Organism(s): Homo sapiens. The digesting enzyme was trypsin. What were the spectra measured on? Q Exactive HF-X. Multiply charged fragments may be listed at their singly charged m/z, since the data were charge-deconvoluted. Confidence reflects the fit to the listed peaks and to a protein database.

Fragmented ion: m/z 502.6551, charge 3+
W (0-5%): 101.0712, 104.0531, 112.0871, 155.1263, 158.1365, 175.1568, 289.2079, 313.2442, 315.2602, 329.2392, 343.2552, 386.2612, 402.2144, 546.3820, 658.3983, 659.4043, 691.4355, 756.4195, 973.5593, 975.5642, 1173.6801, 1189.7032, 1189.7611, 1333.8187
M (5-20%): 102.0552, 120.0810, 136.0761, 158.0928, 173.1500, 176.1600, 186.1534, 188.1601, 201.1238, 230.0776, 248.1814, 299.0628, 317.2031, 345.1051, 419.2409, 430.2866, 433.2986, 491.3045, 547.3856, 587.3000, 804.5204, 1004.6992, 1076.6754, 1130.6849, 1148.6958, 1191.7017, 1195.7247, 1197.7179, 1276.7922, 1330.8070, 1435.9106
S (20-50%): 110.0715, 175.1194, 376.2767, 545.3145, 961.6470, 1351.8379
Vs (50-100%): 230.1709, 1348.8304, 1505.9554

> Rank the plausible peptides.
[TMT6plex]-SIDLK[TMT6plex]DK[TMT6plex] (confidence 0.85); else [TMT6plex]-SLDLK[TMT6plex]DK[TMT6plex] (confidence 0.10)

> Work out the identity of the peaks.
230.1709 cleaved tag, 289.2079 a_1, 317.2031 b_1, 376.2767 y_1, 430.2866 b_2, 491.3045 y_2, 545.3145 b_3, 658.3983 b_4, 961.6470 y_4, 1076.6754 y_5, 1130.6849 b_6, 1189.7611 y_6, 1505.9554 precursor

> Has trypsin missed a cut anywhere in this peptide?
After K5; 1 in total.

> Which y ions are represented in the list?
y1, y2, y4, y5 and y6.